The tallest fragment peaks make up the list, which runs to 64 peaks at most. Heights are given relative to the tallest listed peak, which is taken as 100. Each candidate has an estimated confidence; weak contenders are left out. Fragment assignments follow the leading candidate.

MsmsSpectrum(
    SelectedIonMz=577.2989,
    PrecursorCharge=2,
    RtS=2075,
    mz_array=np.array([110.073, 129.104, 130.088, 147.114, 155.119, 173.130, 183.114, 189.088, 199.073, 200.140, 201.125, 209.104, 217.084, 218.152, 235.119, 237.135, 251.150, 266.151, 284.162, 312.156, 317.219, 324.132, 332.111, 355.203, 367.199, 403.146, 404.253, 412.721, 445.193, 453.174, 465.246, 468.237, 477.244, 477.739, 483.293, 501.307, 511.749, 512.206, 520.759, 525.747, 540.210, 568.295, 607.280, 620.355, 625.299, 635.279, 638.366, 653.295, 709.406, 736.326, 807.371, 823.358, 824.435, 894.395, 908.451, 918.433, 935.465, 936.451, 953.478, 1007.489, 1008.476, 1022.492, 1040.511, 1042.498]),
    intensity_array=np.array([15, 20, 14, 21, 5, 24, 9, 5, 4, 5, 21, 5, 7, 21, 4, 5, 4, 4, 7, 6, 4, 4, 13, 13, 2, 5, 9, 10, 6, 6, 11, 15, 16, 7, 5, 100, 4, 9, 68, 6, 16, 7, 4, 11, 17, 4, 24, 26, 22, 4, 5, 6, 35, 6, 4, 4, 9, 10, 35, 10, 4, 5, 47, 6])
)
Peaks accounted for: y(1) +K = 147.114 | y(2) +A = 218.152 | y(3) +V = 317.219 | y(4) +S = 404.253 | y(5) +P = 501.307 | y(6) +H = 638.366 | y(7) +A = 709.406 | y(7) 2+ = 355.203 | y(8) +D = 824.435 | y(8) 2+ = 412.721 | y(9) +E = 953.478 | y(9) 2+ = 477.244 | y(10) +S = 1040.511 | y(10) 2+ = 520.759 | b(2) +LS = 201.125 | b(4) +ED = 445.193 | b(6) +AH = 653.295 | b(9) +PSV = 936.451 | b(10) +A = 1007.489 | y(1)-H2O = 129.104 | y(1)-NH3 = 130.088 | y(2)-H2O = 200.140 | y(5)-H2O = 483.293 | y(6)-H2O = 620.355 | y(9)-H2O = 935.465 | y(9)-H2O 2+ = 468.237 | y(10)-H2O = 1022.492 | y(10)-H2O 2+ = 511.749 | b(2)-H2O = 183.114 | b(3)-H2O = 312.156 | b(6)-H2O = 635.279 | b(9)-H2O = 918.433 | a(2) = 173.130 | a(6) = 625.299 | a(9) = 908.451 | precursor-H2O 2+ = 568.295 | internal-SE-CO = 189.088 | internal-SE-H2O = 199.073 | internal-AH = 209.104 | internal-SE = 217.084 | internal-HP = 235.119 | internal-PSV-H2O = 266.151 | internal-PSV = 284.162 | internal-DAH = 324.132 | internal-SED = 332.111 | internal-SEDA = 403.146 | internal-EDAH = 453.174 | imm H = 110.073
Match: LSEDAHPSVAK, probability 0.99
PTMs: none | Elemental formula: C49H80N14O18 | Calculated mass: 1152.5775 Da | Intensity explained: 88% | Bond coverage: 10 of 10

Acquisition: Origin (species): Homo sapiens. Tandem mass spectra were obtained by HCD.